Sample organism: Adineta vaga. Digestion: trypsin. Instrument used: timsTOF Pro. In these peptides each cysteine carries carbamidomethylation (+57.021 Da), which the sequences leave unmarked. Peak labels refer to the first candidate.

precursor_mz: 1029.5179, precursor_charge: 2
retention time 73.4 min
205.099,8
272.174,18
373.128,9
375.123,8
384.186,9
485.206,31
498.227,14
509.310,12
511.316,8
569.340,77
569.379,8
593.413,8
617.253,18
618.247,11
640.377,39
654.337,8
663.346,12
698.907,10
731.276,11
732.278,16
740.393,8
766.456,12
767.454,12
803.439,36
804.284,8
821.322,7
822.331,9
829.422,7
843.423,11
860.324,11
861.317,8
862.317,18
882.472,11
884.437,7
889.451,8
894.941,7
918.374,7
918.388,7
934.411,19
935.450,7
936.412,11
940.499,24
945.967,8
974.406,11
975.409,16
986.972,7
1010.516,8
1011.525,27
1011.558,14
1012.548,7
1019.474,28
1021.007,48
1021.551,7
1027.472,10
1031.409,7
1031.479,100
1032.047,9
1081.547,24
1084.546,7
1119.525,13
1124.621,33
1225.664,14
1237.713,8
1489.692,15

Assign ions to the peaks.
272.17: y2 +PR, 569.34: y5 +PSI, 640.38: y6 +A, 803.44: y7 +Y, 940.50: y8 +H, 1011.53: y9 +A, 1124.62: y10 +L, 1237.71: y11 +I, 384.19: b4, 498.23: b5 +N, 821.32: b7 +CY, 934.41: b8 +I, 1489.69: b13, 829.42: y14-NH3++, 804.28: b7-NH3, 1021.01: parent-NH3++

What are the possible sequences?
* PANTNCYILAHYAPSIPR, probability 0.99

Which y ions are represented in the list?
y2, y5, y6, y7, y8, y9, y10 and y11.

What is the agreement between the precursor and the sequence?
Theoretical m/z = 1029.5149, thus error = +2.9 ppm.